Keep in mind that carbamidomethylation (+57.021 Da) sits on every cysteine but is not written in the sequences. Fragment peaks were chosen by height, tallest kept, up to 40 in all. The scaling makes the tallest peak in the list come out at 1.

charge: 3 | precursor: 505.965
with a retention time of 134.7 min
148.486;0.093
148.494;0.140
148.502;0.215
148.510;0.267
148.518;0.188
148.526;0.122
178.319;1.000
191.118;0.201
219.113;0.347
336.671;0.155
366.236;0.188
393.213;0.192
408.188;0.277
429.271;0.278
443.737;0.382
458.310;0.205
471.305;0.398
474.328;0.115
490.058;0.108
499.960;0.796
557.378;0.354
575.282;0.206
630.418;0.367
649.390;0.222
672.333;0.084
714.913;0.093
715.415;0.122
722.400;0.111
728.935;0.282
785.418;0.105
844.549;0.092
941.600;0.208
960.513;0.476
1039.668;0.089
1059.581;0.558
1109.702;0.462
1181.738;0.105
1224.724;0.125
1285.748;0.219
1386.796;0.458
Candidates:
1. AFGDALPLTGVILTK, 99%
PTMs: none
Share of listed intensity explained: 65%
Cleavages seen: 12 of 14
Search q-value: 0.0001
Neutral mass: 1514.873 Da
Residues the ladder does not order: A5-L6
Fragment annotation:
148.486;0.093 [n/a]
148.494;0.140 [n/a]
148.502;0.215 [n/a]
148.510;0.267 [n/a]
148.518;0.188 [n/a]
148.526;0.122 [n/a]
178.319;1.000 [n/a]
191.118;0.201 [a2]
219.113;0.347 [b2]
336.671;0.155 [n/a]
366.236;0.188 [y7 2+]
393.213;0.192 [n/a]
408.188;0.277 [c4]
429.271;0.278 [n/a]
443.737;0.382 [n/a]
458.310;0.205 [z4]
471.305;0.398 [y9 2+]
474.328;0.115 [y4]
490.058;0.108 [n/a]
499.960;0.796 [prec-H2O 3+]
557.378;0.354 [z5]
575.282;0.206 [b6]
630.418;0.367 [y6]
649.390;0.222 [y13 2+]
672.333;0.084 [b7]
714.913;0.093 [z14 2+]
715.415;0.122 [z14 2+ M+1]
722.400;0.111 [n/a]
728.935;0.282 [n/a]
785.418;0.105 [b8]
844.549;0.092 [y8]
941.600;0.208 [y9]
960.513;0.476 [c10]
1039.668;0.089 [z10+H]
1059.581;0.558 [c11]
1109.702;0.462 [z11]
1181.738;0.105 [n/a]
1224.724;0.125 [z12]
1285.748;0.219 [c13]
1386.796;0.458 [c14]

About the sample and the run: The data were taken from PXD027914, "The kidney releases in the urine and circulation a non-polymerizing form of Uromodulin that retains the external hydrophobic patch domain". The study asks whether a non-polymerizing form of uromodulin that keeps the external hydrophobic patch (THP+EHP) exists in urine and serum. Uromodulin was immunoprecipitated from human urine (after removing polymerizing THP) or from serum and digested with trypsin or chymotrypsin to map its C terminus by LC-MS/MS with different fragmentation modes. Conditions of this sample: organism: Homo sapiens; method: Orbitrap Fusion Lumos, trypsin digest, EThcD. Proteins were cut into peptides with trypsin. The fragments were produced by EThcD.